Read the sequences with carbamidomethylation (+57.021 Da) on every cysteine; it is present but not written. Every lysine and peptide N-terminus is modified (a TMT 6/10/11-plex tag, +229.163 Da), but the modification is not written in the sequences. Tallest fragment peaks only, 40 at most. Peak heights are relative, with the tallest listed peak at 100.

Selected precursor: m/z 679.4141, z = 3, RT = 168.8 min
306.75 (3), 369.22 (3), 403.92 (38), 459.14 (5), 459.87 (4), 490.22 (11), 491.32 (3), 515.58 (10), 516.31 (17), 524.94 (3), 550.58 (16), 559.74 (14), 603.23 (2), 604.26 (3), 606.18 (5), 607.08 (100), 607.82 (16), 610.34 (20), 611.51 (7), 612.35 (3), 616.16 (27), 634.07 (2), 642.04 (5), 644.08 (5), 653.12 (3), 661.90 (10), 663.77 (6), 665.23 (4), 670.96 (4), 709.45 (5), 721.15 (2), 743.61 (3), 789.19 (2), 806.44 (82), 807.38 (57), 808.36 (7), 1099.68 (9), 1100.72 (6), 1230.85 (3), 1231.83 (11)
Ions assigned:
306.75 → y5++
709.45 → y6 +P
806.44 → y7 +P
403.92 → y7++
610.34 → b4
516.31 → b8++
559.74 → b9++ +S
1230.85 → b10 +L
616.16 → b10++
1099.68 → b9-H2O
550.58 → b9-H2O++
607.08 → b10-H2O++
611.51 → b4 isotope
1100.72 → b9-H2O isotope
Proposed sequence: GPLIPPLLSLPPPPWGR
Conf.: 0.90
Lower-ranked matches: none
PTMs: only the fixed ones
Molecular formula: C97[13C]4H159N22[15N]O21
Intensity explained: 65%
Cleavages seen: 6 of 16
Protein match: Proline-rich protein 3 (PRR3, P79522)
Protein positions: 67-83
Organism: Homo sapiens
Measured neutral mass: 2035.220 Da

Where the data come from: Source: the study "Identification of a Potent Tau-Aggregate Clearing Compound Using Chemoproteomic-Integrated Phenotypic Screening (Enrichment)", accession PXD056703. The specimen is from Homo sapiens. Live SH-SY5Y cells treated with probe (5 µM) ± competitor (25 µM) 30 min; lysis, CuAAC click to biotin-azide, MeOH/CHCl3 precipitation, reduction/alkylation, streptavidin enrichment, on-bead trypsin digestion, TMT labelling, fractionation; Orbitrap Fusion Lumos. The sample: strain: SH-SY5Y; material: cell lysate; extract: streptavidin enrichment of probe-labelled proteins. Proteolytic enzyme: trypsin. Peptides were fragmented with CID and the spectra were recorded on Orbitrap Fusion Lumos. Fragment masses are of low resolution, good to about 0.5 m/z.